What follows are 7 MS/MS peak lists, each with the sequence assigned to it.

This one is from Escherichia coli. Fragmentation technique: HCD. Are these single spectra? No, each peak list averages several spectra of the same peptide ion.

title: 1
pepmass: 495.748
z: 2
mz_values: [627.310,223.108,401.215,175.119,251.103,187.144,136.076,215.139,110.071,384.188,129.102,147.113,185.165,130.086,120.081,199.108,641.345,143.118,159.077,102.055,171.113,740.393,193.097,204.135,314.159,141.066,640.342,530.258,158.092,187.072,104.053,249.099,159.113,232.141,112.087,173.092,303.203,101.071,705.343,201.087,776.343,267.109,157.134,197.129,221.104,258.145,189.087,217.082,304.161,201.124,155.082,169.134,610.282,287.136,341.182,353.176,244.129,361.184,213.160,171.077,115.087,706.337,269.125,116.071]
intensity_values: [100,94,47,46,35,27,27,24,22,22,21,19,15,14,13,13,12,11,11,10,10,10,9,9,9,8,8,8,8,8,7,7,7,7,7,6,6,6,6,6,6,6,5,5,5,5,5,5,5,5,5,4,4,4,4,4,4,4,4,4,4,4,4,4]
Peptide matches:
1) SYIPEPER (0.99)
Theoretical neutral mass: 989.4818 Da
Stretches of unproven order: S1-Y2
Fragment ions: 627.31 [y5] | 223.11 [a2] | 401.22 [y3] | 175.12 [y1] | 251.10 [b2] | 136.08 [Y immonium] | 384.19 [y3-NH3] | 102.06 [E immonium] | 740.39 [y6] | 314.16 [y5++] | 530.26 [y4] | 158.09 [y1-NH3] | 112.09 [R-NH3 immonium] | 304.16 [y2] | 610.28 [y5-NH3] | 287.14 [y2-NH3]

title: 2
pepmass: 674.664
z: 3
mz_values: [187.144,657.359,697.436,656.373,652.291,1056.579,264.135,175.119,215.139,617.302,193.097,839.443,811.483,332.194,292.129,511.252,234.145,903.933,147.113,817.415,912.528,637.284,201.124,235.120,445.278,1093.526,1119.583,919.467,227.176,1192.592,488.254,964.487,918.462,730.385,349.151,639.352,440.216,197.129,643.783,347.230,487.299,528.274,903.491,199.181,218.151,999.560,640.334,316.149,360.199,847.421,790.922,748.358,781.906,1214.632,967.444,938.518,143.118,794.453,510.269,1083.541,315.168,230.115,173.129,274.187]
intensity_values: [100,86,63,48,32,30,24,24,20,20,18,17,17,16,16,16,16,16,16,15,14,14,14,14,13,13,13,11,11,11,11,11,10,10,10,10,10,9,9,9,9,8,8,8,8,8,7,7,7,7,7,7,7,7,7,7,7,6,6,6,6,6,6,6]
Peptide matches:
1) TLN(+0.98)EN(+0.98)QKVEFSIEQGQR (0.98)
Theoretical neutral mass: 2020.9702 Da
Protein: Cold shock-like protein CspG (cspG, P0A978)
Species: Escherichia coli
Stretches of unproven order: T1-L2, N3-K7, G15-Q16
Fragment ions: 187.14 [a2] | 175.12 [y1] | 215.14 [b2] | 617.30 [y5] | 817.42 [y7] | 1093.53 [y9] | 1192.59 [y10] | 488.25 [y4] | 964.49 [y8] | 730.39 [y6] | 197.13 [b2-H2O] | 360.20 [y3]

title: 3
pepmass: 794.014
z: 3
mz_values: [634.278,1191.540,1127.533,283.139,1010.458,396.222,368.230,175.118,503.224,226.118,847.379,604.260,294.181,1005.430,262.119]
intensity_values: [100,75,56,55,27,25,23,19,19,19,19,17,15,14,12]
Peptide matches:
1) TGHHC(+57.02)AMPLMAYYNVPAMC(+57.02)R (0.90)
Theoretical neutral mass: 2379.0203 Da
Protein: Cysteine desulfurase (sufS, P77444)
Species: Escherichia coli
Stretches of unproven order: T1-L9, M10-A11, N14-V15, P16-C19
Fragment ions: 634.28 [y5] | 1010.46 [y8] | 175.12 [y1] | 503.22 [b9++] | 847.38 [y7] | 604.26 [b11++] | 1005.43 [b9]

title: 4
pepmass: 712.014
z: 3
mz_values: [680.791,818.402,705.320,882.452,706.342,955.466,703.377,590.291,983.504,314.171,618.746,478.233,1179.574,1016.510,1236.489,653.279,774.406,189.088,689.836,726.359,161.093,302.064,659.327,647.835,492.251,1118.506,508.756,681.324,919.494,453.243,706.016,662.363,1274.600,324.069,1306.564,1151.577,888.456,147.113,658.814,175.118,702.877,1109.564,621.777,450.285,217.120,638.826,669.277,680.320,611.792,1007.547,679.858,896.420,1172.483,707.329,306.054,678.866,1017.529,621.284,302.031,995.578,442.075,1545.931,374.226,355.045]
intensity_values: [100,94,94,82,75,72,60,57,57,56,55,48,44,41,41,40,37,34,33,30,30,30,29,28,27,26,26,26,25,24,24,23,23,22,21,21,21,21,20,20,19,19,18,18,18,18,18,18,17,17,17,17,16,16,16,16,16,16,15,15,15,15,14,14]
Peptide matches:
1) SRTASSLANQYHIDSEQAR (0.99)
Theoretical neutral mass: 2133.0199 Da
Protein: Exopolyphosphatase (ppx, P0AFL6)
Species: Escherichia coli
Stretches of unproven order: S1-S6, D14-E16, Q17-A18
Fragment ions: 818.40 [y7] | 705.32 [y6] | 706.34 [prec-NH3+++] | 955.47 [y8] | 703.38 [b7] | 590.29 [b6] | 478.23 [y8++] | 1179.57 [b11] | 1016.51 [b10] | 774.41 [b8] | 659.33 [b12++ isotope] | 1118.51 [y9] | 508.76 [b10++] | 706.02 [prec-H2O+++] | 1151.58 [a11] | 888.46 [b9] | 658.81 [b12++] | 175.12 [y1] | 707.33 [y12-H2O++] | 1017.53 [b10 isotope] | 374.23 [y3]

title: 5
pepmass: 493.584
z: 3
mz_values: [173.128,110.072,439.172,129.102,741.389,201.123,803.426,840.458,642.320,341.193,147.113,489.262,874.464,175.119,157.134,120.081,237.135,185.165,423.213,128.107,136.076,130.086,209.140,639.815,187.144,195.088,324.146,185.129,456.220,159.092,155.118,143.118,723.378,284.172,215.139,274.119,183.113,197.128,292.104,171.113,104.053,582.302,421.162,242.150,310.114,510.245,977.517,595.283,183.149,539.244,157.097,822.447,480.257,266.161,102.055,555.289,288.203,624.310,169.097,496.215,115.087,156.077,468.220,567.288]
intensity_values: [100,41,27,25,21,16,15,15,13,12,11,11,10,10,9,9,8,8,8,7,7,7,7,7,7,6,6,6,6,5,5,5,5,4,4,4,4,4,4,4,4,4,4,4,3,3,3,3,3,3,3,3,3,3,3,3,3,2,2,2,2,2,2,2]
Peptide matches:
1) TVDWHVVSVDGHK (0.99)
Theoretical neutral mass: 1477.7314 Da
Protein: Protein YobA (yobA, P0AA57)
Species: Escherichia coli
Stretches of unproven order: T1-V2
Fragment ions: 173.13 [a2] | 110.07 [H immonium] | 439.17 [int DWH] | 129.10 [y1-H2O] | 741.39 [y7] | 201.12 [b2] | 840.46 [y8] | 642.32 [y6] | 341.19 [y3] | 147.11 [y1] | 489.26 [y9++] | 237.14 [int HV] | 423.21 [int WHV] | 130.09 [y1-NH3] | 209.14 [int HV-CO] | 639.82 [y11++] | 195.09 [int GH] | 324.15 [int WH] | 456.22 [y4] | 159.09 [W immonium] | 723.38 [y7-H2O] | 284.17 [y2] | 183.11 [b2-H2O] | 582.30 [y10++] | 310.11 [int DGH] | 977.52 [y9] | 822.45 [y8-H2O] | 480.26 [y9-H2O++] | 266.16 [y2-H2O] | 555.29 [y5] | 624.31 [y6-H2O]

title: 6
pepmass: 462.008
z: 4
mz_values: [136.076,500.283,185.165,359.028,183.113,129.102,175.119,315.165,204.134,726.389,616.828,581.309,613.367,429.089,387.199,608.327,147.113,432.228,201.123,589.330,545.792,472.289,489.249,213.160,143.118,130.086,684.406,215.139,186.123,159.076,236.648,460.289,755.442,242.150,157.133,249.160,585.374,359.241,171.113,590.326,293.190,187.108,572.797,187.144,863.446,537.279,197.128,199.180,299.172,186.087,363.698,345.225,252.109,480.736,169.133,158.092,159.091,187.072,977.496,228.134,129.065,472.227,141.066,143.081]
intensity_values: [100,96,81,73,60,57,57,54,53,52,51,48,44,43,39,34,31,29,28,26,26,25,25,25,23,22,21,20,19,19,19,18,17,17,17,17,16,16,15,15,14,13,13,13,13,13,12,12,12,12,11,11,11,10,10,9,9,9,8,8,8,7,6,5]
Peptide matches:
1) TRELLAALNHHETALR (0.99)
Theoretical neutral mass: 1844.0017 Da
Protein: Porphobilinogen deaminase (hemC, P06983)
Species: Escherichia coli
Stretches of unproven order: T1-E3, A14-L15
Fragment ions: 500.28 [b4] | 175.12 [y1] | 726.39 [y6] | 616.83 [y11++] | 581.31 [y10++] | 613.37 [b5] | 387.20 [b3] | 432.23 [y7++] | 589.33 [y5] | 545.79 [y9++] | 472.29 [a4] | 489.25 [y8++] | 684.41 [b6] | 460.29 [y4] | 755.44 [b7] | 585.37 [a5] | 359.24 [y3] | 590.33 [y5 isotope] | 572.80 [y10-NH3++] | 863.45 [y7] | 537.28 [y9-NH3++] | 299.17 [int ALN] | 363.70 [y6++] | 480.74 [y8-NH3++] | 158.09 [y1-NH3] | 977.50 [y8]

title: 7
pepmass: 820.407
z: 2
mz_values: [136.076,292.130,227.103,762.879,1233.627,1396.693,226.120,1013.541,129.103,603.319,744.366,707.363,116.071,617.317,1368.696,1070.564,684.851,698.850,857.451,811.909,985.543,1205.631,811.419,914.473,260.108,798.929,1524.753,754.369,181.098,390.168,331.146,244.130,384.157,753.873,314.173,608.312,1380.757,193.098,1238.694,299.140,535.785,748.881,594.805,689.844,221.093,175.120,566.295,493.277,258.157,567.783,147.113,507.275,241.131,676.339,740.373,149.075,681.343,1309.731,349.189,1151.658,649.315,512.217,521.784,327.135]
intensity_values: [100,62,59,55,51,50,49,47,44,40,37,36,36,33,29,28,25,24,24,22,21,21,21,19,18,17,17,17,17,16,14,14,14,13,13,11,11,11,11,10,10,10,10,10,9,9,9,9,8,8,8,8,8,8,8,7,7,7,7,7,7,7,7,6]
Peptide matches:
1) TRKENDLGVGYYQP (0.99)
Theoretical neutral mass: 1638.8002 Da
Protein: tRNA-2-methylthio-N(6)-dimethylallyladenosine synthase (miaB, P0AEI1)
Species: Escherichia coli
Stretches of unproven order: T1-R2, K3-D6
Fragment ions: 136.08 [Y immonium] | 292.13 [int YQ] | 227.10 [y2-NH3] | 762.88 [b13++] | 1233.63 [b11] | 1396.69 [b12] | 226.12 [y2-H2O] | 1013.54 [b9] | 744.37 [b6] | 116.07 [y1] | 617.32 [b11++] | 1368.70 [a12] | 1070.56 [b10] | 698.85 [b12++] | 857.45 [b7] | 985.54 [a9] | 1205.63 [a11] | 914.47 [b8] | 1524.75 [b13] | 754.37 [b13-NH3++] | 390.17 [y3-NH3] | 244.13 [y2] | 384.16 [int GYY] | 753.87 [b13-H2O++] | 608.31 [b11-H2O++] | 193.10 [int GY-CO] | 299.14 [int YY-CO] | 535.79 [b10++] | 689.84 [b12-H2O++] | 221.09 [int GY] | 258.16 [b2] | 507.28 [b9++] | 241.13 [b2-NH3] | 512.22 [int GYYQ] | 327.14 [int YY]